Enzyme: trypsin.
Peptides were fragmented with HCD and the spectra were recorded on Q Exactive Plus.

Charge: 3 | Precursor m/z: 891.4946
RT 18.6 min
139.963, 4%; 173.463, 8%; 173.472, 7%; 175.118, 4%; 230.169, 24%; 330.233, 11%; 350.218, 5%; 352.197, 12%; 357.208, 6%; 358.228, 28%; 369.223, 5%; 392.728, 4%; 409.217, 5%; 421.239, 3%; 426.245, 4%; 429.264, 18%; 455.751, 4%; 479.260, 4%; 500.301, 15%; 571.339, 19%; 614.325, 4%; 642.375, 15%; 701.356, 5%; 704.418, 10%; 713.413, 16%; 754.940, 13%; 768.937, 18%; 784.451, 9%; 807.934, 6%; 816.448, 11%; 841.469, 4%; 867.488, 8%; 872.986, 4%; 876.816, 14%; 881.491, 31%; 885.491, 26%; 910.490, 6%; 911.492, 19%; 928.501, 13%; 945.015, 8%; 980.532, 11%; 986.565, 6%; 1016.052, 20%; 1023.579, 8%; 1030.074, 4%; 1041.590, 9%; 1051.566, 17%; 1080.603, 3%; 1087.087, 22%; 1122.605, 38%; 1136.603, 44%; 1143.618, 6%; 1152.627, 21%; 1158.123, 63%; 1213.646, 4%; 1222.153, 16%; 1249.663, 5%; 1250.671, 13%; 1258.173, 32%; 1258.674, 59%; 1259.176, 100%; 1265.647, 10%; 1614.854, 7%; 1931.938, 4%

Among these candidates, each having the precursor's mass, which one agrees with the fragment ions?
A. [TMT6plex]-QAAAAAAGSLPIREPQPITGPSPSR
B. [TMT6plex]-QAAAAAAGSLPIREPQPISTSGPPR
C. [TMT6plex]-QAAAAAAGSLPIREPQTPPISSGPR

Choose B, [TMT6plex]-QAAAAAAGSLPIREPQPISTSGPPR. Compare the matched b and y ions: 29 for A, 34 for B and 27 for C.

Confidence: near certain
Fragment ions: [(175.12, "y1"), (230.17, "whole tag"), (330.23, "a1"), (352.20, "y3-17"), (358.23, "b1"), (369.22, "y3"), (409.22, "y4-17"), (426.25, "y4"), (429.26, "b2"), (500.30, "b3"), (571.34, "b4"), (614.33, "y6"), (642.38, "b5"), (701.36, "y7"), (704.42, "b13^2"), (713.41, "b6"), (768.94, "b14^2"), (784.45, "b7"), (807.93, "y15-17^2"), (816.45, "y15^2"), (841.47, "b8"), (872.99, "y16^2"), (881.49, "b16^2"), (885.49, "prec-18^3"), (910.49, "b9-18"), (911.49, "y9"), (928.50, "b9"), (945.02, "y18^2"), (980.53, "y19^2"), (986.57, "b18^2"), (1016.05, "y20^2"), (1023.58, "b10-18"), (1030.07, "b19^2"), (1041.59, "b10"), (1051.57, "y21^2"), (1080.60, "b20^2"), (1087.09, "y22^2"), (1122.61, "y23^2"), (1136.60, "y11"), (1143.62, "b22-18^2"), (1152.63, "b22^2"), (1158.12, "y24^2"), (1265.65, "y12"), (1614.85, "y15-17")]